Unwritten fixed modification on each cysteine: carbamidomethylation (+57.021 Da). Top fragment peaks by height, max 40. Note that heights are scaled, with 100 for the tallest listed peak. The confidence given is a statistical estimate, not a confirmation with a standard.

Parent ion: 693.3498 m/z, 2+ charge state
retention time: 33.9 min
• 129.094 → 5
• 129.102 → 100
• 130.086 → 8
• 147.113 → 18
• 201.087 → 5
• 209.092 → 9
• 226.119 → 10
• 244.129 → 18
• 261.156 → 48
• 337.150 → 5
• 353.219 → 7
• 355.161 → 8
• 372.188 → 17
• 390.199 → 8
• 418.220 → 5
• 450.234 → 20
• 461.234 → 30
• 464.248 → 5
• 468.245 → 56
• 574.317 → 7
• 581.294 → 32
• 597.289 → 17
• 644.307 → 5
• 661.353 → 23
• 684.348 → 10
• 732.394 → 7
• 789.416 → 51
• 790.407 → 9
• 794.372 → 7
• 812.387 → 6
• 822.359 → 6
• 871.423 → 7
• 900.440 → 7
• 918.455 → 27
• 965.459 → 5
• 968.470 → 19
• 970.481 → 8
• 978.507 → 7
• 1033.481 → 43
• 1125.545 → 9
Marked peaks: y(1)+ +K at 147.113, y(2)+ +N at 261.156, y(3)+ +E at 390.199, y(4)+ +A at 461.234, y(5)+ +L at 574.317, y(6)+ +S at 661.353, y(7)+ +A at 732.394, y(8)+ +G at 789.416, y(9)+ +E at 918.455, y(10)+ +D at 1033.481, y(11)++ +K at 581.294, b(3)+ +(-17.03)-QLK at 353.219, b(4)+ +D at 468.245, b(5)+ +E at 597.289, b(8)+ +GAS at 812.387, b(11)+ +LAE at 1125.545, y(1)-H2O+ at 129.102, y(1)-NH3+ at 130.086, y(2)-NH3+ at 244.129, y(3)-H2O+ at 372.188, y(9)-H2O+ at 900.440, b(4)-H2O+ at 450.234, b(8)-H2O+ at 794.372, precursor-H2O++ at 684.348, internal AE at 201.087
Candidate: (-17.03)-QLKDEGASLAENK, probability 0.99
Matched intensity: 84%

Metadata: Organism of origin: Homo sapiens. Cleavage enzyme: trypsin. The method of fragmentation was HCD.